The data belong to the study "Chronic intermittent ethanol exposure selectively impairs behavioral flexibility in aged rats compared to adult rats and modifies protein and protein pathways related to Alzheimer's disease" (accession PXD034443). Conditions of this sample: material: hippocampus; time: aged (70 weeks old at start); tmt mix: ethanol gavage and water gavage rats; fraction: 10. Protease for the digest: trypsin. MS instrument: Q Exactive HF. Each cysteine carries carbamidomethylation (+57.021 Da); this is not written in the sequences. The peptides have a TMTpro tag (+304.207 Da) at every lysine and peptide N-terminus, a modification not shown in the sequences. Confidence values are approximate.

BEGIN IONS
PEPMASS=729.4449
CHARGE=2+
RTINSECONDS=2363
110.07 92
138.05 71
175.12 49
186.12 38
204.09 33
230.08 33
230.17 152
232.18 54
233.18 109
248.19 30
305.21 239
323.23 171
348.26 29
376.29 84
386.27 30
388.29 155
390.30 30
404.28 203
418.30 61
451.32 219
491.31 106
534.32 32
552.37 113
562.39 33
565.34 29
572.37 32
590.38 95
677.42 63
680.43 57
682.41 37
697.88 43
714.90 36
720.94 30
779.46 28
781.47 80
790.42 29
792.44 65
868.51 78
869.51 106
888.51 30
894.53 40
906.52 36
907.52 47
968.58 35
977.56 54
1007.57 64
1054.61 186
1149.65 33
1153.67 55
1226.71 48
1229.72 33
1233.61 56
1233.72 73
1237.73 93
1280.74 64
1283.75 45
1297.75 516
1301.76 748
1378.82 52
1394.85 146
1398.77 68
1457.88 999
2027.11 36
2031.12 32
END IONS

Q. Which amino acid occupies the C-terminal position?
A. Lysine (K)

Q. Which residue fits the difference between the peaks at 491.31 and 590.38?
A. A gap of 99.07 fits valine (V), residue mass 99.07.

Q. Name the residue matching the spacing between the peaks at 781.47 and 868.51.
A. Here the gap is 87.04, a match for serine (S) with its residue mass of 87.03.

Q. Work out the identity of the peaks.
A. y1 +K = 451.32, y2 +T = 552.37, y3 +Q = 680.43, y4 +T = 781.47, y5 +S = 868.51, y7 +SV = 1054.61, b1 +V = 404.28, b2 +S = 491.31, b3 +V = 590.38, b4 +S = 677.42, b6 +TQ = 906.52, b7 +T = 1007.57, b3-H2O = 572.37, b6-H2O = 888.51, a1 = 376.29, a3 = 562.39, precursor = 1457.88, intact tag = 305.21

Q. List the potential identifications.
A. VSVSTQTK [99%]

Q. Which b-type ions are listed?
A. b1, b2, b3, b4, b6 and b7.

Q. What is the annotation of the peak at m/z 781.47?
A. For m/z 781.47, the assignment is y4: the last 4 residues (TQTK), charge 1+.

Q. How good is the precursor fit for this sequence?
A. The calculated m/z is 729.4446, so the error is +0.4 ppm.

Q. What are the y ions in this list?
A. y1, y2, y3, y4, y5 and y7.